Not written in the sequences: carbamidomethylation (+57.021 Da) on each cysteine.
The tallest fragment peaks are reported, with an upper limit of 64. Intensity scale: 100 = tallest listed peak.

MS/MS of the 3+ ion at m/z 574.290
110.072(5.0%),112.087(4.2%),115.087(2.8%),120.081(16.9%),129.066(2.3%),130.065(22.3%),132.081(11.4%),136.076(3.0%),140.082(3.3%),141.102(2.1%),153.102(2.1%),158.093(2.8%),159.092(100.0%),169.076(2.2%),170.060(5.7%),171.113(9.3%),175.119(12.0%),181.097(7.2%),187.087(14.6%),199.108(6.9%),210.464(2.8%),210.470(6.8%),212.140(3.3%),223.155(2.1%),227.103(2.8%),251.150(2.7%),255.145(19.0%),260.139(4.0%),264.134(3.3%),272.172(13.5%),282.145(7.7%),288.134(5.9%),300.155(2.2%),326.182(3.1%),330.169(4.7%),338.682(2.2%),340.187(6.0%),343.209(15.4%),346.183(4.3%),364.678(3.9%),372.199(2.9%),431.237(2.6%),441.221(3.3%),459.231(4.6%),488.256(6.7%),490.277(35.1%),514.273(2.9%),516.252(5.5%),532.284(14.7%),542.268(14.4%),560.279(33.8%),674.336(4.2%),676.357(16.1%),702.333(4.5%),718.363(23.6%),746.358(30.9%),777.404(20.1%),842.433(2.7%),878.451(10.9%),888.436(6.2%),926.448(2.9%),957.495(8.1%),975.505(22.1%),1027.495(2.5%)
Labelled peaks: 175.119: y1, 272.172: y2, 343.209: y3, 490.277: y4, 676.357: y5, 338.682: y5^2, 777.404: y6, 878.451: y7, 975.505: y8, 488.256: y8^2, 372.199: b3, 459.231: b4, 560.279: b5, 746.358: b6, 158.093: y1-17, 255.145: y2-17, 326.182: y3-17, 330.169: y5-17^2, 957.495: y8-18, 441.221: b4-18, 542.268: b5-18, 364.678: b6-18^2, 926.448: b8-18, 1027.495: b9-18, 431.237: a4, 532.284: a5, 718.363: a6, 171.113: internal PT-28, 181.097: internal PT-18, 199.108: internal PT, 260.139: internal TW-28, 282.145: internal PTT-18, 288.134: internal TW, 300.155: internal PTT, 112.087: imm. R-17, 120.081: imm. F, 159.092: imm. W
Assignment: RTNSTWPTTWFAPR
Match confidence: very high
Mods: none; Bonds covered: 11 of 13; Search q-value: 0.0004; Protein's organism: Escherichia coli; Precursor neutral mass: 1719.848 Da

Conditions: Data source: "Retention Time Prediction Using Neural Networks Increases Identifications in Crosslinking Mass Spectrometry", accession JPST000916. Source organism: Escherichia coli. Recorded for this sample: strain: K-12 BW25113; material: cell lysate (soluble high molecular weight proteome); treatment: crosslinked with disuccinimidyl suberate; extract: SEC fractions pooled, SCX and hSAX fractionation; fraction: SCX 18, hSAX 10. Proteolytic enzyme: trypsin. MS/MS acquired on Q Exactive.